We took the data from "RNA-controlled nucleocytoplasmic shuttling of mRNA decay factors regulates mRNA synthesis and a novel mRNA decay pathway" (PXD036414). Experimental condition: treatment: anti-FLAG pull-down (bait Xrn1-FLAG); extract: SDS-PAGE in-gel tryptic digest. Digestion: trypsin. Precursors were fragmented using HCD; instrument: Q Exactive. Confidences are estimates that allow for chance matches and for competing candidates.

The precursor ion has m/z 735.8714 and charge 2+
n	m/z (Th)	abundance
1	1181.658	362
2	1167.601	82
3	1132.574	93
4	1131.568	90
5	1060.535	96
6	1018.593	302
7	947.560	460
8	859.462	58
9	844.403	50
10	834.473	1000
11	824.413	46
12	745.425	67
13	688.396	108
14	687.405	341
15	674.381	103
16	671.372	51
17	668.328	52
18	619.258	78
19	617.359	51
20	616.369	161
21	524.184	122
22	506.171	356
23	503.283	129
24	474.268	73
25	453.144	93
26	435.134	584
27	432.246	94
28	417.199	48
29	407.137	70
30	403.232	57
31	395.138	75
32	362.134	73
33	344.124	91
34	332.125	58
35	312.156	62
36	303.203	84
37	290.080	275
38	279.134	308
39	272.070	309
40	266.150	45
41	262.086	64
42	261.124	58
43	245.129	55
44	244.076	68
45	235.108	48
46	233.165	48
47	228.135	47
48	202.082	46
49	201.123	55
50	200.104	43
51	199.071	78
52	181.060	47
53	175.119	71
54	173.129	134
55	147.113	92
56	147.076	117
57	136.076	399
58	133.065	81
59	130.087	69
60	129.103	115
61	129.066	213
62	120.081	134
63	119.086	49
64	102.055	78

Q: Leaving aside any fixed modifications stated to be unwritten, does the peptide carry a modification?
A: Yes, the following: carbamidomethylation on C2.

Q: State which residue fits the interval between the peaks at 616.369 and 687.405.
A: The difference is 71.036, which corresponds to alanine (A), residue mass 71.037.

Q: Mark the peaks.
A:
y1 147.113
y3 303.203
y4 432.246
y5 503.283
y6 616.369
y7 687.405
y8 834.473
y9 947.560
y10 1018.593
y11 1181.658
b2 290.080
b3 453.144
b4 524.184
y1-H2O 129.103
y1-NH3 130.087
b2-H2O 272.070
b3-H2O 435.134
b4-H2O 506.171
b5-H2O 619.258
a1 102.055
a2 262.086
YA internal 235.108
C(cam)YA internal 395.138
AIFA internal 403.232
imm F 120.081
imm Y 136.076

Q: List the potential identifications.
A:
- EC(cam)YAIFALAEGVK, probability 99%

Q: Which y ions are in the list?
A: y1, y3, y4, y5, y6, y7, y8, y9, y10 and y11.

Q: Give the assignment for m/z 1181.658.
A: The signal at m/z 1181.658 is annotated y11: the last 11 residues (YAIFALAEGVK), charge 1+.